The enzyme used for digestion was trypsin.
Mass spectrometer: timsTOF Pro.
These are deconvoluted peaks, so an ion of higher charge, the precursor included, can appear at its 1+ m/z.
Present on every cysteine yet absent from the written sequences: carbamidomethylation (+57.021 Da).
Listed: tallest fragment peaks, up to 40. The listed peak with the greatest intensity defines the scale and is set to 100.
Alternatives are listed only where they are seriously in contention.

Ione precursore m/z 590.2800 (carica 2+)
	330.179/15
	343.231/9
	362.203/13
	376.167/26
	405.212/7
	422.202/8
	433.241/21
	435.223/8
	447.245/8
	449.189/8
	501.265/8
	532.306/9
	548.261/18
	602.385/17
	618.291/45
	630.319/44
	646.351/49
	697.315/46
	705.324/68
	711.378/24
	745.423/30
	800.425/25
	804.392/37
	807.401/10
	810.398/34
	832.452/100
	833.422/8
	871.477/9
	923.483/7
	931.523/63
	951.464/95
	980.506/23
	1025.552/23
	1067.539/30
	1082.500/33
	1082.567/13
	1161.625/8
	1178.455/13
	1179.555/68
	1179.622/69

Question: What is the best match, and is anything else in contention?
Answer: PMFVSPCVDK - 0.99

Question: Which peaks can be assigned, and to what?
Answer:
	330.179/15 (none)
	343.231/9 (none)
	362.203/13 (none)
	376.167/26 (b3)
	405.212/7 (none)
	422.202/8 (none)
	433.241/21 (none)
	435.223/8 (none)
	447.245/8 (none)
	449.189/8 (none)
	501.265/8 (none)
	532.306/9 (none)
	548.261/18 (none)
	602.385/17 (none)
	618.291/45 (y5)
	630.319/44 (none)
	646.351/49 (none)
	697.315/46 (none)
	705.324/68 (y6)
	711.378/24 (none)
	745.423/30 (none)
	800.425/25 (none)
	804.392/37 (y7)
	807.401/10 (none)
	810.398/34 (none)
	832.452/100 (none)
	833.422/8 (none)
	871.477/9 (none)
	923.483/7 (none)
	931.523/63 (none)
	951.464/95 (y8)
	980.506/23 (none)
	1025.552/23 (none)
	1067.539/30 (none)
	1082.500/33 (y9)
	1082.567/13 (none)
	1161.625/8 (none)
	1178.455/13 (none)
	1179.555/68 (precursor)
	1179.622/69 (none)

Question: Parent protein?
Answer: Spliceosome associated factor 3, U4/U6 recycling protein (SART3, Q15020), residues 774 to 783.

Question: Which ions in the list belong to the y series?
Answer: y5, y6, y7, y8 and y9.